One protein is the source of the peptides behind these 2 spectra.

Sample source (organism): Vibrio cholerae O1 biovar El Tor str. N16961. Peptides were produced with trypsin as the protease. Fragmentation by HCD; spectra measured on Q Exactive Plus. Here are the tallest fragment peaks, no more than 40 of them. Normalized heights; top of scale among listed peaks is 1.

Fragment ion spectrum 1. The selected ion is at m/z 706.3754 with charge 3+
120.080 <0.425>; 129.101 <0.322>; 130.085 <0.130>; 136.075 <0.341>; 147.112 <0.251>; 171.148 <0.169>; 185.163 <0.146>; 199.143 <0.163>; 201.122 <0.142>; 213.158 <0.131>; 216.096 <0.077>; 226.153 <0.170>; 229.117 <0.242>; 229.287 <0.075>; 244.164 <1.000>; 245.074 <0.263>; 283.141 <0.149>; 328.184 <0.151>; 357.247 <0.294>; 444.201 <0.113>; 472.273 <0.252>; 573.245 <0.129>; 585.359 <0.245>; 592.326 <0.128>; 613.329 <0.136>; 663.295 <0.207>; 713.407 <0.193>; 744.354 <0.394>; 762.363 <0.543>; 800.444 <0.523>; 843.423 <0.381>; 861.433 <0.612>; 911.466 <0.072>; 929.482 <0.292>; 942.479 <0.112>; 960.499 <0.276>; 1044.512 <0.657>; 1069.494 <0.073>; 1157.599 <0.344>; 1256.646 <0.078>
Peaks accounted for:
147.11 → y1
244.16 → y2
357.25 → y3
472.27 → y4
585.36 → y5
713.41 → y6
800.44 → y7
929.48 → y8
1044.51 → y9
1157.60 → y10
199.14 → b2
762.36 → b7
861.43 → b8
960.50 → b9
129.10 → y1-H2O
130.09 → y1-NH3
226.15 → y2-H2O
744.35 → b7-H2O
843.42 → b8-H2O
942.48 → b9-H2O
171.15 → a2
185.16 → int. VL-CO
201.12 → int. TV
213.16 → int. VL
216.10 → int. SQ
229.12 → int. LD
245.07 → int. DE
328.18 → int. VLD
Best candidate: VVLM[+15.9949]SDTVVLDESQLDLPK - high

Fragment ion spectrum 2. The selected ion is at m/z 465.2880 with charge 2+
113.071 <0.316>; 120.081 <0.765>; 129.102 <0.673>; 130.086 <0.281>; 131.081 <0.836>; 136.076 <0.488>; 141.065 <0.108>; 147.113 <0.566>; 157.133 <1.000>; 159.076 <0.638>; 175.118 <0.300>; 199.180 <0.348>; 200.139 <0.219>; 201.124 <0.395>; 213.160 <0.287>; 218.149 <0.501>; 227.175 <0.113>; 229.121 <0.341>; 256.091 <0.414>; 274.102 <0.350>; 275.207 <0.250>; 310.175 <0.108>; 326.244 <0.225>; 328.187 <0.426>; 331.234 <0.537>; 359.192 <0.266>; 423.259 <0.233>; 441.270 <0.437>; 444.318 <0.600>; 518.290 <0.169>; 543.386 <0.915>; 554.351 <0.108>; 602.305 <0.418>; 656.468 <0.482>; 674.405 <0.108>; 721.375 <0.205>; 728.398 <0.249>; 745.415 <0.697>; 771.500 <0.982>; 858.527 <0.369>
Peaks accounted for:
147.11 → y1
218.15 → y2
331.23 → y3
444.32 → y4
543.39 → y5
656.47 → y6
771.50 → y7
858.53 → y8
159.08 → b2
274.10 → b3
129.10 → y1-H2O
130.09 → y1-NH3
200.14 → y2-H2O
201.12 → y2-NH3
141.07 → b2-H2O
256.09 → b3-H2O
131.08 → a2
199.18 → int. LL-CO
213.16 → int. IV
227.18 → int. LL
326.24 → int. IVL
328.19 → int. DIV
441.27 → int. DIVL
Best candidate: ASDIVLLAK - high

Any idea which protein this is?
Sigma-54 dependent transcriptional regulator (VC_0665, Q9KU59).

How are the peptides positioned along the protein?
ASDIVLLAK (314-322), VVLMSDTVVLDESQLDLPK (366-384).

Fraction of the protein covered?
Coverage 6% (28/444 residues).